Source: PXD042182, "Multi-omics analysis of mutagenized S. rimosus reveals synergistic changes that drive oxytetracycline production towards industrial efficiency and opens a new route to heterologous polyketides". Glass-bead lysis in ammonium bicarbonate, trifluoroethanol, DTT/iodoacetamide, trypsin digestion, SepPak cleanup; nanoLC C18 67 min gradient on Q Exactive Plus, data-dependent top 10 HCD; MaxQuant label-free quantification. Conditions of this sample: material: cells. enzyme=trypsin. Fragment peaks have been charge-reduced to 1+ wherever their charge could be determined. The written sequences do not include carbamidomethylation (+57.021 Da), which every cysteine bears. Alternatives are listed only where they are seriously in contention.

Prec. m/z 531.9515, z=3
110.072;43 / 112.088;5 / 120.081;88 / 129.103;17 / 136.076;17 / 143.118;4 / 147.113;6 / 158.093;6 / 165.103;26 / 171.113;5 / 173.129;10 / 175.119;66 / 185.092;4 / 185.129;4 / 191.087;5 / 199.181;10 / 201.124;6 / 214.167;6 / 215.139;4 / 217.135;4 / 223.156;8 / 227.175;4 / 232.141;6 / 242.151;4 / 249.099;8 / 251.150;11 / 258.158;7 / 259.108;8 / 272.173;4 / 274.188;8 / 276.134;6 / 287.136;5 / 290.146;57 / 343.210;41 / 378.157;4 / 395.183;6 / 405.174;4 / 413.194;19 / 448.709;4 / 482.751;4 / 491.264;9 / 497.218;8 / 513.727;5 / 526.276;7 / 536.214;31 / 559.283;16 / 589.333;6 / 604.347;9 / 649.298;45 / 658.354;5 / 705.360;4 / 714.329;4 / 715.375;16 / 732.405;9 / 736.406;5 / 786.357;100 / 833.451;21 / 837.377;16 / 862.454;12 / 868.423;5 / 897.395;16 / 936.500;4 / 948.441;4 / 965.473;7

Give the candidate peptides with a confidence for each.
KGGTFLQFGVTDPAR
Estimated probability: 0.99

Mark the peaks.
Imm-R-NH3 = 112.088, Imm-F = 120.081, y1-NH3 = 158.093, y1 = 175.119, y3 = 343.210, b5 = 491.264, prec-NH3+++ = 526.276, y5 = 559.283, b6 = 604.347, y6 = 658.354, y7 = 715.375, b7 = 732.405, b9 = 936.500